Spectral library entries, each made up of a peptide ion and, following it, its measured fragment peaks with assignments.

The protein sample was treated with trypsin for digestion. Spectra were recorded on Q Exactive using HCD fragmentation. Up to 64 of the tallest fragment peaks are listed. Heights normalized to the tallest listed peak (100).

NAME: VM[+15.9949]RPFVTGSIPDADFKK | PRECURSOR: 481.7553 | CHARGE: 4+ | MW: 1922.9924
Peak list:
136.075 , 34; 143.117 , 38; 147.112 , 46 <y1>; 157.097 , 60; 158.092 , 22; 159.076 , 20; 173.128 , 19; 175.119 , 45
185.165 , 22; 187.144 , 23; 204.134 , 52; 212.102 , 14; 213.087 , 28; 213.160 , 21; 228.097 , 18 <TGS-H2O internal>; 232.140 , 24
233.164 , 32; 235.108 , 12; 239.016 , 12; 243.109 , 16; 246.107 , 22 <TGS internal>; 270.180 , 39; 275.208 , 26 <y2>; 276.170 , 23
303.205 , 18; 310.174 , 36; 311.137 , 13; 314.183 , 14; 342.174 , 15; 343.168 , 12; 360.219 , 15; 361.184 , 19
366.010 , 14; 378.926 , 13; 399.149 , 39 <PDAD internal>; 403.206 , 14 <b3>; 410.713 , 38 <y7++>; 422.277 , 32 <y3>; 424.227 , 23 <b7++>; 461.250 , 18
488.284 , 28; 518.226 , 21; 545.303 , 100; 546.227 , 22; 583.334 , 19 <b5-CH4SO>; 608.341 , 29 <y5>; 647.329 , 36 <b5>; 665.383 , 14
683.184 , 12; 692.373 , 79; 693.378 , 98; 697.936 , 14; 723.364 , 36 <y6>; 746.397 , 16 <b6>; 820.421 , 60 <y7>; 862.475 , 23
863.481 , 51; 909.496 , 16; 913.505 , 15; 928.518 , 15; 973.487 , 18 <b9-H2O>; 993.530 , 16; 1777.181 , 15
//
Estimated confidence: 99%